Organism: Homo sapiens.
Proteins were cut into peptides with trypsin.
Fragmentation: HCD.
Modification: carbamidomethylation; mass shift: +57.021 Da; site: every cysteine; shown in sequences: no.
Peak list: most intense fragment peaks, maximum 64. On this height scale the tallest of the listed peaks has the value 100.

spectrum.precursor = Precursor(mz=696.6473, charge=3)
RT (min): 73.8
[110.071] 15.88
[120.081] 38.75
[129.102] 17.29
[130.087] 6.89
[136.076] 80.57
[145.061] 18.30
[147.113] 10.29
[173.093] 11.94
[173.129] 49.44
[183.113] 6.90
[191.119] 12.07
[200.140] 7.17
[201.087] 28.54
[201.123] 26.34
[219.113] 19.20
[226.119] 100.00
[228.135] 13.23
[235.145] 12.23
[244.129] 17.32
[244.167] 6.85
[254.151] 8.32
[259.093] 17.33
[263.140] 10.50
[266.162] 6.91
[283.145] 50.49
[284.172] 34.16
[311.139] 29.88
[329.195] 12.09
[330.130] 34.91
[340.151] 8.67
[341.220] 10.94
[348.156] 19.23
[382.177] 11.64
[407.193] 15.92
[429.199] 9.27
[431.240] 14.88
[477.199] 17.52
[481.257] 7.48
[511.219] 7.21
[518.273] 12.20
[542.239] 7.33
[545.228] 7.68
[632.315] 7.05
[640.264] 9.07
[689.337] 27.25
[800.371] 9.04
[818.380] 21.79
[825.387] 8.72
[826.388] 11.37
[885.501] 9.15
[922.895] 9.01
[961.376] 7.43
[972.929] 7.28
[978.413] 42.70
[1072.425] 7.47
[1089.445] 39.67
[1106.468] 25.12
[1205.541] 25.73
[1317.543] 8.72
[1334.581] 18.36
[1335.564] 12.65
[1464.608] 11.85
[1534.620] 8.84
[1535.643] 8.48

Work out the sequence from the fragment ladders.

At charge 3+, a precursor m/z of 696.6473 gives a neutral mass of 2086.920 Da.

The y series goes from the C-terminus, and its starting value is water plus a proton (19.018):
y1 147.113: +128.095 = K
y2 284.172: +137.059 = H
y3 431.240: +147.068 = F
y4 518.273: +87.033 = S
y5 632.315: +114.042 = N
y6 689.337: +57.022 = G
y7 818.380: +129.043 = E
y8 978.413: +160.033 = C(+57.02)
y9 1106.468: +128.055 = Q
y10 1205.541: +99.073 = V
y11 1334.581: +129.040 = E
Delta (MH+ - last y): 753.35 = a gap of unknown composition

b ions in order from the N-terminus, measured from a proton (1.007):
b 145.061: +144.054 = possibly G + S
b 244.129: +99.068 = V
b 407.193: +163.064 = Y

b 407.193 plus y 1334.581 differs from the neutral mass plus two protons by 347.16 = a gap of unknown composition

So far the sequence reads {144.054}VY{347.16}EVQCEGNSFHK, with masses in place of the unread parts.

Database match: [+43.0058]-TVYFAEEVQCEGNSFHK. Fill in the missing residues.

144.054: [+43.0058]-T, 144.053 by calculation
347.16: FAE, 347.148 by calculation
The whole peptide comes to 2086.905 Da, against 2086.920 measured.

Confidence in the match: highly likely, 90%
Matched peaks: 110.071 is imm. H | 120.081 is imm. F | 129.102 is y1-H2O | 130.087 is y1-NH3 | 136.076 is imm. Y | 145.061 is b1 | 147.113 is y1 | 173.093 is int. AE-CO | 191.119 is int. FA-CO | 200.140 is int. VQ-CO | 201.087 is int. AE | 219.113 is int. FA | 226.119 is b2-H2O | 228.135 is int. VQ | 235.145 is int. VY-CO | 244.129 is b2 | 259.093 is int. EE | 263.140 is int. VY | 266.162 is y2-H2O | 283.145 is int. YF-CO | 284.172 is y2 | 311.139 is int. YF | 330.130 is int. AEE | 348.156 is int. FAE | 382.177 is int. YFA | 407.193 is b3 | 429.199 is int. AEEV | 431.240 is y3 | 477.199 is int. FAEE | 511.219 is int. YFAE | 518.273 is y4 | 545.228 is y9-NH3^2 | 632.315 is y5 | 689.337 is y6 | 800.371 is y7-H2O | 818.380 is y7 | 922.895 is y15^2 | 961.376 is y8-NH3 | 978.413 is y8 | 1089.445 is y9-NH3 | 1106.468 is y9 | 1205.541 is y10 | 1317.543 is y11-NH3 | 1334.581 is y11